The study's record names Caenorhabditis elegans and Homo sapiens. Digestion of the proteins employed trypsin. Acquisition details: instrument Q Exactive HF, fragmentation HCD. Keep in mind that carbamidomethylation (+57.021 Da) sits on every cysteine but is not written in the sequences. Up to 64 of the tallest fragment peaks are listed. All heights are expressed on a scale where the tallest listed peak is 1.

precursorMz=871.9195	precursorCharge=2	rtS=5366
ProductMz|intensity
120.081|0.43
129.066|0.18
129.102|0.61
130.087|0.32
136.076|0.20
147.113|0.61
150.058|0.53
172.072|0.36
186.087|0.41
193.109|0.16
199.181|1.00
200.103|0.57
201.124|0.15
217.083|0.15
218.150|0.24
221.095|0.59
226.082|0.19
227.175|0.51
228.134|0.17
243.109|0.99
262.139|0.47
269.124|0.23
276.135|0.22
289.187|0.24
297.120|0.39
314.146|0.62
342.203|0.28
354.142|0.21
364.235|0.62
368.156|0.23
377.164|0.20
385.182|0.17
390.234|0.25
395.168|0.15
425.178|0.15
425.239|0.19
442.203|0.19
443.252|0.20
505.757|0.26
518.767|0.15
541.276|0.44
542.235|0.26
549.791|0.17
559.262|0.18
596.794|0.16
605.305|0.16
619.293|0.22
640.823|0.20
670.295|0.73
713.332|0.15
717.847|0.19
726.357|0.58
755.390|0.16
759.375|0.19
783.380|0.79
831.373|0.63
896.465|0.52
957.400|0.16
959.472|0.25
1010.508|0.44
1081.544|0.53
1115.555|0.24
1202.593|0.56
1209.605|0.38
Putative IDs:
  FQEHQLLNAQANGAAM (almost certain)
Monoisotopic mass: 1741.8206 Da | Mass error: +2.2 ppm | Matched intensity: 46% | Taxon: Caenorhabditis elegans | Residues the ladder does not order: F1-Q2, E3-H4, N12-G13
Peak annotations:
150.058,y(1)
221.095,y(2)
276.135,b(2)
542.235,b(4)
670.295,b(5)
783.380,b(6)
896.465,b(7)
1010.508,b(8)
505.757,b(8)(2+)
1081.544,b(9)
541.276,b(9)(2+)
1209.605,b(10)
605.305,b(10)(2+)
640.823,b(11)(2+)
726.357,b(13)(2+)
596.794,b(10)-17(2+)
717.847,b(13)-17(2+)
755.390,a(6)
200.103,int GAA
243.109,int ANG
314.146,int NAQ
385.182,int NAQA
395.168,int QEH
120.081,Imm-F
Apparently also in the isolation window: LLDTVSGVKPDELDDK/2 at m/z 872.46, with y(1) 147.113, b(2) 227.175, y(2) 262.139, b(3) 342.203, y(3) 377.164, b(4) 443.252, y(5) 619.293, y(7) 831.373, y(8) 959.472, y(10) 1115.555, y(11) 1202.593